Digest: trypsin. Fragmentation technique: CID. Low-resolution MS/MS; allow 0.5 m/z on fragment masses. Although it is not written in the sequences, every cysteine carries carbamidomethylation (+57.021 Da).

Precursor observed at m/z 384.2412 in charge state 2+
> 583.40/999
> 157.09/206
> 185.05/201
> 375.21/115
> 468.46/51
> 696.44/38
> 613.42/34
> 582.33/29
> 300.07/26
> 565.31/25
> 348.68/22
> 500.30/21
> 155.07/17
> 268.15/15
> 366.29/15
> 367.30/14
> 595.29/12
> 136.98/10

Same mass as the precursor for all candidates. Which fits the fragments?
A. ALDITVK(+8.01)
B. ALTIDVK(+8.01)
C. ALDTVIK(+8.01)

Pick C, ALDTVIK(+8.01). Matched b and y ions stand at 8 for A, 6 for B and 11 for C.

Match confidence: secure, 99%
Identified fragments:
y1: 155.07
y2: 268.15
y4: 468.46
y5: 583.40
y6: 696.44
y6(2+): 348.68
b2: 185.05
b3: 300.07
b5: 500.30
b6: 613.42
y5-H2O: 565.31
a2: 157.09
p-H2O(2+): 375.21